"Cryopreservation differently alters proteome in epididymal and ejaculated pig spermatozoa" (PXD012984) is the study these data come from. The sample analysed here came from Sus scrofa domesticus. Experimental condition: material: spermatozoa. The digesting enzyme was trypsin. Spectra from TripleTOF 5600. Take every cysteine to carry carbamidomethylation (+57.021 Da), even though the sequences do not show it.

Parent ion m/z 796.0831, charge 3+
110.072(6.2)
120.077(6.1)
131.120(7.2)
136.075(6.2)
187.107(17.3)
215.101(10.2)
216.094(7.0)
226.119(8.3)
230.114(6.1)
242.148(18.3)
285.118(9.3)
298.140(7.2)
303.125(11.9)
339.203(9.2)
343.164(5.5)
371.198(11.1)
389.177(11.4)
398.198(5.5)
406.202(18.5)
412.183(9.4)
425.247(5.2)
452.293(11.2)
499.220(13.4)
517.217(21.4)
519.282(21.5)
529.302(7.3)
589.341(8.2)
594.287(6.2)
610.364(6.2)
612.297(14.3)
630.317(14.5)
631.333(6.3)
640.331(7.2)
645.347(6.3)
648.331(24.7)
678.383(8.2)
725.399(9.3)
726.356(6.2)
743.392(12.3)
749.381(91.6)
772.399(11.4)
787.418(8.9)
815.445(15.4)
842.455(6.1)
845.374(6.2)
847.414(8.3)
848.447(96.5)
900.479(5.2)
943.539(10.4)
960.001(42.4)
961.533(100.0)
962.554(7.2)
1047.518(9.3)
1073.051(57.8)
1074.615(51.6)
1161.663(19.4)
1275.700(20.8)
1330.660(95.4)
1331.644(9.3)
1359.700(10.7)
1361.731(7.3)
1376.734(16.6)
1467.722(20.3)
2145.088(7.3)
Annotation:
- y7, 772.399
- y9 +FQ, 1047.518
- y11 +PW, 1330.660
- y12 +H, 1467.722
- y16^2, 960.001
- y18 +PE, 2145.088
- y18^2, 1073.051
- b2 +IQ, 242.148
- b3 +P, 339.203
- internal-PEPQII, 678.383
- imm(H), 110.072
Sequences that fit:
  IQPEPQIIHPWFQPESNAVR (fairly high)
Modified residues: none
Precursor error: +1.9 ppm
Bonds covered: 7 of 19
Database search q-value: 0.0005
Measured neutral mass: 2385.227 Da